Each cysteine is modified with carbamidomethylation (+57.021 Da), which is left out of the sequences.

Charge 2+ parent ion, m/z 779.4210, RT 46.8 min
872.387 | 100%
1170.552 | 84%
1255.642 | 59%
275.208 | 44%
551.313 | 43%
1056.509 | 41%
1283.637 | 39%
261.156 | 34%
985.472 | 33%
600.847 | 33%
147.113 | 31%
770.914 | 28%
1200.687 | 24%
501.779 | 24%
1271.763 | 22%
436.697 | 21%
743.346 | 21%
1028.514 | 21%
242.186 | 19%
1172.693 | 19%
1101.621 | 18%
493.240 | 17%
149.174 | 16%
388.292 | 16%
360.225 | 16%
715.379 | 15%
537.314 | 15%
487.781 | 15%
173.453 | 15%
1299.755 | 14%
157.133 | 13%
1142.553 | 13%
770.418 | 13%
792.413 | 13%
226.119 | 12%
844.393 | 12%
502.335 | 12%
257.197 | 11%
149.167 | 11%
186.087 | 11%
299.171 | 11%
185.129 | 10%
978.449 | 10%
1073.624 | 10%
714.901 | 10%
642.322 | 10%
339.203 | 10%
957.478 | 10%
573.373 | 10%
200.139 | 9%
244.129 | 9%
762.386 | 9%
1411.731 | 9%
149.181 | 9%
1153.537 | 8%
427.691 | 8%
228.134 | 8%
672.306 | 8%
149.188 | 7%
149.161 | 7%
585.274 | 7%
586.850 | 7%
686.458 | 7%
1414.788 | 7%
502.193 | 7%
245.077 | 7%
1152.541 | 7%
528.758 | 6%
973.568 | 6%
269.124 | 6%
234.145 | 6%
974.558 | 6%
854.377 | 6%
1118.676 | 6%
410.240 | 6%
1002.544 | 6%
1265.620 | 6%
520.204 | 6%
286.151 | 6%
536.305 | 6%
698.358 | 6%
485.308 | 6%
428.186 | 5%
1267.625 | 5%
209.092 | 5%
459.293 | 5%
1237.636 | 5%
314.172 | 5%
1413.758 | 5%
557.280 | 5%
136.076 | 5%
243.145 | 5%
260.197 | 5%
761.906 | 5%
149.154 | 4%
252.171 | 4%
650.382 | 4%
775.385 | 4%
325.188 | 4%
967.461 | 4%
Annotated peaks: [(147.113, "y1"), (275.208, "y2"), (388.292, "y3"), (502.335, "y4"), (573.373, "y5"), (686.458, "y6"), (973.568, "y9"), (714.901, "y13²⁺"), (286.151, "b2"), (585.274, "b5"), (672.306, "b6"), (743.346, "b7"), (872.387, "b8"), (436.697, "b8²⁺"), (985.472, "b9"), (493.240, "b9²⁺"), (1056.509, "b10"), (528.758, "b10²⁺"), (1170.552, "b11"), (1283.637, "b12"), (642.322, "b12²⁺"), (1411.731, "b13"), (257.197, "y2-H2O"), (485.308, "y4-NH3"), (269.124, "b2-NH3"), (854.377, "b8-H2O"), (427.691, "b8-H2O²⁺"), (428.186, "b8-NH3²⁺"), (967.461, "b9-H2O"), (1152.541, "b11-H2O"), (1265.620, "b12-H2O"), (557.280, "a5"), (844.393, "a8"), (957.478, "a9"), (1028.514, "a10"), (1142.553, "a11"), (1255.642, "a12"), (770.418, "prec-H2O²⁺"), (770.914, "prec-NH3²⁺"), (157.133, "int(IA-CO)"), (185.129, "int(IA)"), (186.087, "int(NA)"), (200.139, "int(NL-CO)"), (228.134, "int(NL)"), (242.186, "int(LK)"), (299.171, "int(IAN)"), (314.172, "int(AEI)"), (1153.537, "b11-H2O 13C")]
Sequence: ERNNASAEIANLKK
Match confidence: 99%
Other candidates: none
Molecular formula: C64H112N22O23; Calculated monoisotopic mass: 1556.8271 Da; Precursor mass error: +0.2 ppm; Matched intensity: 60%; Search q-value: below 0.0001; From protein: Serine--tRNA ligase (serS, Q8RH11); Position in protein: 50-63

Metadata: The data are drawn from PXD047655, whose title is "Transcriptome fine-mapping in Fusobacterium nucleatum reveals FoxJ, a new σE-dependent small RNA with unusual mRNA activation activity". Species of origin: Fusobacterium nucleatum subsp. nucleatum ATCC 23726. Recorded for this sample: strain: ATCC 23726; material: cells; genome: NZ_CP028109.1. The enzyme used for digestion was trypsin. The instrument in this experiment was Orbitrap Fusion; ions were fragmented by HCD.